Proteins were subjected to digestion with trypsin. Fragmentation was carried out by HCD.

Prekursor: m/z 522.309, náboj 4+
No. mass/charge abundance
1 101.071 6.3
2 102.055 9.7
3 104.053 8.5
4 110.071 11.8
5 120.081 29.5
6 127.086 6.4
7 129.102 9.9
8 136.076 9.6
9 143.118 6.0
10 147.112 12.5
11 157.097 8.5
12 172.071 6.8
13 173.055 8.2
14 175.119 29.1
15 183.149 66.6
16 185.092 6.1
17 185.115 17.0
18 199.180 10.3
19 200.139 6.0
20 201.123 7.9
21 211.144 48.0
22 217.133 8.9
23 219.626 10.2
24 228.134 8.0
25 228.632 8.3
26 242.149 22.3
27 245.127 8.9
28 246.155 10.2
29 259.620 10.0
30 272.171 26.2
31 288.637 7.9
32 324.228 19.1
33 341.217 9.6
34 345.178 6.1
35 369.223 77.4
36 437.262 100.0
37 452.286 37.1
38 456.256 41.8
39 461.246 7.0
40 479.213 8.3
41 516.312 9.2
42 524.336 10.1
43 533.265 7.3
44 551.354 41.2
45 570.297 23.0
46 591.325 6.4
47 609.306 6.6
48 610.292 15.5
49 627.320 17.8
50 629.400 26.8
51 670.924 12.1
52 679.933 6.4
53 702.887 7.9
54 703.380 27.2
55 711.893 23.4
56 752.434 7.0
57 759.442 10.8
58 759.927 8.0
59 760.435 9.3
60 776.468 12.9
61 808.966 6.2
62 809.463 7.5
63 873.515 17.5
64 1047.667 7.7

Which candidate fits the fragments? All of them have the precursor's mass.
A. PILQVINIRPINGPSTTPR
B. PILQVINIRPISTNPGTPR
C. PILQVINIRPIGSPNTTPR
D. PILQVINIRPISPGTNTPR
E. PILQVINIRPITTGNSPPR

Best fit: E
Number of matched b and y ions: 10 for A, 10 for B, 10 for C, 10 for D and 17 for E.

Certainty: 99%
Assignments:
101.071,imm. Q
157.097,internal-SP-CO
172.071,internal-GN
175.119,y1
183.149,a2
185.092,internal-SP
185.115,y3++
200.139,internal-QV-CO
211.144,b2
219.626,y4-H2O++
228.134,internal-QV
228.632,y4++
242.149,internal-LQ
272.171,y2
324.228,b3
341.217,internal-LQV
369.223,y3
452.286,b4
456.256,y4
524.336,b9++
551.354,b5
570.297,y5
609.306,y6-H2O
610.292,y6-NH3
627.320,y6
629.400,b11++
670.924,b12-H2O++
679.933,b12++
702.887,y13-H2O++
703.380,y13-NH3++
711.893,y13++
759.927,y14-NH3++
760.435,y14-NH3++ M+1
808.966,y15-H2O++
809.463,y15-NH3++
1047.667,b9